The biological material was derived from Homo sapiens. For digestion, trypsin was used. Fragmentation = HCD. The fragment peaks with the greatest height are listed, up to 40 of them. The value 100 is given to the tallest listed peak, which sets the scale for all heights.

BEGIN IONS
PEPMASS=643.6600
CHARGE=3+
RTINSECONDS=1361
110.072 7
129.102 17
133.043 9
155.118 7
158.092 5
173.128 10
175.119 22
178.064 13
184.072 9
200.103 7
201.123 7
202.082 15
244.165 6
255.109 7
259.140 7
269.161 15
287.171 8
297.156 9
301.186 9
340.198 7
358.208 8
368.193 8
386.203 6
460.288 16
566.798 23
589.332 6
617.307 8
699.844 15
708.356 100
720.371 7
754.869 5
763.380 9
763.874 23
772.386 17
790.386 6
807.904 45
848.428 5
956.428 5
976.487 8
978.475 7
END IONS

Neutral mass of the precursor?
Result 1927.958 Da; calc: (m/z − 1.00728) × 3.

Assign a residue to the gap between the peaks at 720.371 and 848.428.
The spacing of 128.057 matches glutamine (Q), whose residue mass is 128.059.

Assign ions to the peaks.
y1-NH3 158.092
SL-CO internal 173.128
y1 175.119
b3-H2O 184.072
AQ internal 200.103
SL internal 201.123
b3 202.082
y2-NH3 259.140
b4-H2O 297.156
a5 358.208
b5-H2O 368.193
b5 386.203
y4 460.288
y9(2+) 566.798
y5 589.332
y12-NH3(2+) 699.844
y12(2+) 708.356
y6 720.371
y13-H2O(2+) 763.380
y13-NH3(2+) 763.874
y13(2+) 772.386
y14(2+) 807.904
y7 848.428
y8 976.487

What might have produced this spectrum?
GGSLAQPADRQQMEALTR (almost certain)

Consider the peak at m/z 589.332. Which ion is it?
m/z 589.332 is assigned as y5, that is, the last 5 residues (EALTR), charge 1+.

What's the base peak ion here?
The ion y12(2+) accounts for m/z 708.356: the last 12 residues (PADRQQMEALTR), charge 2+.

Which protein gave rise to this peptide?
C-type lectin domain family 11 member A (CLEC11A, Q9Y240), residues 208 to 225.

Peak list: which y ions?
y1, y4, y5, y6, y7, y8, y9, y12, y13 and y14.